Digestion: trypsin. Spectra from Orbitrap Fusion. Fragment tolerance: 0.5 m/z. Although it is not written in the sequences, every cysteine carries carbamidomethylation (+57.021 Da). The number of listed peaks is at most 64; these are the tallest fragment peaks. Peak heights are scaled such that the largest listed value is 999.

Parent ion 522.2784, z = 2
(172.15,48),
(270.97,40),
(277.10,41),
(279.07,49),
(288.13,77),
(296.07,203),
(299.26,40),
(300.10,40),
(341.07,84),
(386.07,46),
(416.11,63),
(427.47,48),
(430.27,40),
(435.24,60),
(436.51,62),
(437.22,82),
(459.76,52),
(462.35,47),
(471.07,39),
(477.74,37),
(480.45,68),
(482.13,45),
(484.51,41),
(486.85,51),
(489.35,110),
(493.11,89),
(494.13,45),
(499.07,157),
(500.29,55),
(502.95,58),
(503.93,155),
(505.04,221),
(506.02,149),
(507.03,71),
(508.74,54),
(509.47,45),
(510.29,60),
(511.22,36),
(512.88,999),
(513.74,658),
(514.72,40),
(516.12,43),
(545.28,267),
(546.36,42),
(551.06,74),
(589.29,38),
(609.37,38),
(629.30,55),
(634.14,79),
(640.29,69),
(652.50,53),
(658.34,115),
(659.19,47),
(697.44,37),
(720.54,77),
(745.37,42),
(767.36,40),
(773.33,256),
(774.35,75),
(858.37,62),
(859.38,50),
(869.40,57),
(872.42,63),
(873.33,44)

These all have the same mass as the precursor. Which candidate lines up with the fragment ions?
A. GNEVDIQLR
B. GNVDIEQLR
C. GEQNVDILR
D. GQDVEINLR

Which one? B, GNVDIEQLR. Matches among the b and y ions: 8 for A, 13 for B, 4 for C and 4 for D.

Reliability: 99%
Peak annotations:
- y2, 288.13
- y3, 416.11
- y4, 545.28
- y5, 658.34
- y6, 773.33
- y7, 872.42
- y7++, 437.22
- b2, 172.15
- b4, 386.07
- b5, 499.07
- b8, 869.40
- y5-H2O, 640.29
- b5-NH3, 482.13
- precursor-H2O++, 512.88
- y4 13C, 546.36
- y5 13C, 659.19
- y6 13C, 774.35
- y7 13C, 873.33